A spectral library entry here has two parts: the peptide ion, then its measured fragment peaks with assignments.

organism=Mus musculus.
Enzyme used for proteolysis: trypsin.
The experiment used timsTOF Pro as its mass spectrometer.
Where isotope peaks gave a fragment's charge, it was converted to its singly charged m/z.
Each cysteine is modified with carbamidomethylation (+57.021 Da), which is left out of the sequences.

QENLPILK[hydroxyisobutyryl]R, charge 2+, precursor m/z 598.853
258.105:3.56% "b2", 298.171:2.10%, 304.154:1.52%, 317.140:1.24%, 340.158:1.26%, 348.114:2.15%
354.143:1.68% "b3-H2O", 355.126:5.86% "b3-NH3", 356.746:3.68% "y5^2", 370.164:2.00%, 372.156:7.29% "b3", 389.253:3.36% "y2"
403.232:2.41%, 416.260:1.86%, 440.215:6.15%, 459.239:2.93%, 461.293:1.92%, 463.244:1.68%
468.212:7.57% "b4-NH3", 485.239:8.20% "b4", 492.284:2.40%, 494.775:1.77%, 502.334:5.35% "y3", 516.288:1.88%
526.217:2.45%, 529.294:1.79%, 569.295:2.08%, 581.809:4.61%, 582.283:3.56% "b5", 591.277:5.84%
591.800:3.52%, 594.052:2.17%, 600.851:3.10%, 615.412:5.40% "y4", 623.355:3.31%, 623.799:2.28%
676.337:1.35%, 678.349:4.27% "b6-NH3", 686.719:1.84%, 695.389:2.60%, 712.472:100.00% "y5", 712.742:1.29%
730.438:1.40%, 737.309:1.60%, 738.366:4.90%, 754.931:1.73%, 763.923:1.80%, 771.445:2.45%
776.375:1.62%, 791.440:3.05% "b7-NH3", 811.329:2.84%, 818.966:1.47%, 821.428:1.65%, 822.419:4.25%
825.557:4.85% "y6", 826.572:1.99%, 851.448:1.75%, 853.886:1.33%, 872.417:1.79%, 893.383:1.25%
903.495:2.73%, 910.497:4.50%, 918.497:1.07%, 936.499:1.27%, 939.598:13.44% "y7", 954.495:3.04%
965.529:1.07%, 974.449:1.22%, 978.505:1.04%, 983.554:1.54%, 989.533:2.07%, 1030.536:2.10%
1036.404:1.35%, 1040.516:1.17%, 1048.513:3.73%, 1057.584:2.46%, 1078.625:1.38%, 1080.599:3.81%
1081.627:1.42%, 1106.556:2.57%, 1137.641:1.00%, 1178.692:63.87%, 1195.607:26.22%, 1196.699:80.86% "p"
1198.582:76.07%, 1199.043:7.99%, 1686.240:2.27%, 1989.073:1.38%
Match confidence: probable, 90%

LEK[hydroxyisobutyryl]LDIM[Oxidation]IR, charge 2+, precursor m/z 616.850
215.139:1.37% "a2", 288.200:1.76% "y2", 435.240:2.53% "y3", 439.255:3.14% "b3-H2O", 444.253:1.34%, 457.266:13.85% "b3"
487.780:1.37%, 497.289:1.92%, 542.338:1.19%, 548.323:5.56% "y4", 567.341:1.27%, 569.334:1.57%
570.351:4.15% "b4", 576.343:1.20%, 599.347:4.09% "y5-CH4SO", 609.318:2.23%, 612.248:1.05%, 663.349:28.49% "y5"
685.382:2.02% "b5", 691.376:1.30%, 712.435:3.31% "y6-CH4SO", 770.410:3.60%, 772.408:1.21%, 776.436:28.98% "y6"
778.430:5.55%, 798.450:1.03%, 799.452:1.25%, 804.460:3.38%, 926.570:2.55% "y7-CH4SO", 927.564:2.95%
933.468:5.44%, 945.492:1.67% "b7", 990.566:37.48% "y7", 1047.579:1.31%, 1119.608:5.33% "y8", 1168.699:5.19%
1214.678:6.40%, 1232.693:100.00% "p", 1332.688:2.84%
Match confidence: probable, 90%

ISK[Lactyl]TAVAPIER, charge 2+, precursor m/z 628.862
349.151:1.06%, 362.193:1.04%, 369.183:1.20%, 373.204:1.75% "int K[Lactyl]TA", 383.225:8.08% "b3-H2O", 395.216:1.33%
399.185:1.21%, 423.229:1.27%, 426.182:1.64%, 441.133:1.66%, 442.187:1.24%, 444.674:1.55%
460.238:4.05% "int SK[Lactyl]TA", 467.191:1.71%, 471.232:3.68%, 493.184:5.40%, 495.706:2.84%, 499.230:1.72%
502.283:2.38% "b4", 509.610:4.28%, 514.296:8.28% "y4", 539.748:2.46%, 555.317:6.69% "b5-H2O", 557.315:1.87%
559.299:5.90%, 585.240:4.89%, 585.336:25.76% "y5", 614.263:3.41%, 620.783:2.31%, 621.594:2.25%
624.299:3.05%, 626.669:2.80%, 654.375:2.82% "b6-H2O", 672.391:5.00% "b6", 684.405:20.10% "y6", 694.355:3.03%
713.331:1.77%, 742.385:1.40%, 743.426:7.03% "b7", 755.439:23.93% "y7", 763.907:2.29%, 764.363:2.65%
765.400:3.71%, 767.401:2.22%, 778.271:1.74%, 789.397:1.32%, 797.413:2.22%, 814.372:1.13%
826.457:1.06%, 838.462:1.10%, 856.487:33.74% "y8", 914.969:1.83%, 945.409:1.14%, 950.943:1.62%
964.470:1.56%, 977.375:1.04%, 985.340:1.17%, 986.356:3.06%, 987.787:1.43%, 1014.511:1.14%
1039.457:1.33%, 1044.476:1.19%, 1056.602:16.47% "y9", 1064.515:1.18%, 1070.470:1.13%, 1073.441:4.66%
1081.401:1.33%, 1098.444:6.65%, 1105.467:1.07%, 1127.607:1.71%, 1143.633:20.28% "y10", 1155.453:1.06%
1213.487:2.05%, 1215.664:7.08%, 1223.509:1.27%, 1228.487:2.01%, 1238.714:12.13%, 1255.593:20.95%
1256.716:100.00% "p", 1257.572:24.12%, 1258.529:20.00%, 1262.681:1.58%, 1330.675:10.38%, 1389.774:4.00%
1467.128:1.17%, 1467.734:7.15%, 1829.908:7.57%
Match confidence: probable, 90%